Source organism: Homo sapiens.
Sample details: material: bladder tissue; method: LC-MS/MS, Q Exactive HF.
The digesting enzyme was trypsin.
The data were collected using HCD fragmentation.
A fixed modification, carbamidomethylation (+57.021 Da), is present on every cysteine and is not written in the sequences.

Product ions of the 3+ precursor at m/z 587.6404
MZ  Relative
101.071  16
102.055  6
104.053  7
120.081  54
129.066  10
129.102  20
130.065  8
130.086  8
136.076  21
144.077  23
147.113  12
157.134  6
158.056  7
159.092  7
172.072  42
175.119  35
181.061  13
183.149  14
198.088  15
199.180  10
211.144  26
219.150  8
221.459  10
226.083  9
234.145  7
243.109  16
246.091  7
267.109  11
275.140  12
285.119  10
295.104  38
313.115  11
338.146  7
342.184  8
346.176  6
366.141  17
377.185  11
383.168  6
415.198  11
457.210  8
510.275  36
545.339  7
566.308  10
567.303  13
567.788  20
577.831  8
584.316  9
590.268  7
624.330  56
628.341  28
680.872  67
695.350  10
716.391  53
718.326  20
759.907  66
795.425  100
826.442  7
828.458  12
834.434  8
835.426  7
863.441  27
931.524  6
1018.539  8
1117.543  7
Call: [Carbamyl]-QASALIDRPAPFFER
Confidence in the match: 99%
Modified residues: carbamylation on the N-terminus; Chemical formula: C79H121N23O23; Mass error: -0.7 ppm; Bonds covered: 10 of 14; Observed mass: 1759.899 Da; Order not shown by the fragments: P9-A10, P11-E14
Identified fragments:
  795.425 y14(2+)
  680.872 y11(2+)
  759.907 y13(2+)
  624.330 y10(2+)
  120.081 immonium F
  716.391 y12(2+)
  172.072 b1
  510.275 y8(2+)
  175.119 y1
  863.441 y7
  144.077 a1
  567.788 y9(2+)
  243.109 b2
  101.071 immonium Q
  313.115 b3-NH3
  695.350 y5
  226.083 b2-NH3
  1117.543 y9-NH3
  102.055 immonium E
  383.168 b4-H2O